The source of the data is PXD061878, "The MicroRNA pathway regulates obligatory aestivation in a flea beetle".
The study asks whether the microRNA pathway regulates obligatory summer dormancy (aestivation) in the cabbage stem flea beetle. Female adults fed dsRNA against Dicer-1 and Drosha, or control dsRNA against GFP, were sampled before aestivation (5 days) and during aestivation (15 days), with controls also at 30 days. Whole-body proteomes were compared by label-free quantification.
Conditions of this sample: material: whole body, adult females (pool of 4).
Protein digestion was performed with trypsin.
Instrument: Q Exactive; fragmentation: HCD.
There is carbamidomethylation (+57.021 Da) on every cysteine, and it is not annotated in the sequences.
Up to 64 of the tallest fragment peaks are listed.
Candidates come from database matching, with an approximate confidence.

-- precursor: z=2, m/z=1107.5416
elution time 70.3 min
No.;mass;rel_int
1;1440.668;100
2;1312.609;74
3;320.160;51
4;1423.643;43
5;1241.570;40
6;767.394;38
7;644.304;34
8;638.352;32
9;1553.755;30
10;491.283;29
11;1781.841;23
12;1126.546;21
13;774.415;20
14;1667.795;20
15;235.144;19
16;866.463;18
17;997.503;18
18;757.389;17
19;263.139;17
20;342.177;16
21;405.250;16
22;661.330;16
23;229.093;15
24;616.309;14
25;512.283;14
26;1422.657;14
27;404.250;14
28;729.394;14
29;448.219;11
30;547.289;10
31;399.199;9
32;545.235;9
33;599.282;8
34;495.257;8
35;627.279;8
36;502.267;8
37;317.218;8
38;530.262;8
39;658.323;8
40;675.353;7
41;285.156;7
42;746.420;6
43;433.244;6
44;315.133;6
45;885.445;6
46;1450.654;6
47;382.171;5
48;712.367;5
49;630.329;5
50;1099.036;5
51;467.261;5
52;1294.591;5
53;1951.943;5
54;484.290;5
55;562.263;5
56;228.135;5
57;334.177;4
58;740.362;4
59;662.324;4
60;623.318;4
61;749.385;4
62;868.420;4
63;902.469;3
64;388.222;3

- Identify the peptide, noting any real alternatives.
  VYGLNNIQADEMVEFSSGLK
Confidence: firm, 99%

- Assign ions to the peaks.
  internal LN = 228.135, internal NN = 229.093, a2 = 235.144, b2 = 263.139, internal GLN = 285.156, y3 = 317.218, b3 = 320.160, internal YGL = 334.177, internal LNN = 342.177, internal GLNN = 399.199, y4 = 404.250, a4 = 405.250, b4 = 433.244, internal YGLN = 448.219, y5 = 491.283, b5-NH3 = 530.262, b5 = 547.289, y6 = 638.352, b6-NH3 = 644.304, b6 = 661.330, a7 = 746.420, y7-H2O = 749.385, b7-NH3 = 757.389, y7 = 767.394, b7 = 774.415, y8 = 866.463, b8-NH3 = 885.445, b8 = 902.469, y9 = 997.503, parent-NH3++ = 1099.036, y10 = 1126.546, y11 = 1241.570, y12-H2O = 1294.591, y12 = 1312.609, y13-H2O = 1422.657, y13-NH3 = 1423.643, y13 = 1440.668, y14 = 1553.755, y15 = 1667.795, y16 = 1781.841, y18 = 1951.943

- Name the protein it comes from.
  ATP synthase subunit alpha (PSYICH_LOCUS15136, A0A9P0DC57), residues 82 to 101.

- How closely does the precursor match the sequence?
  The calculated m/z is 1107.5410, so the error is +0.5 ppm.

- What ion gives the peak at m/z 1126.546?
  The peak at m/z 1126.546 is assigned to y10, which represents the last 10 residues (EMVEFSSGLK), charge 1+.

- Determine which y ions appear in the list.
  y3, y4, y5, y6, y7, y8, y9, y10, y11, y12, y13, y14, y15, y16 and y18.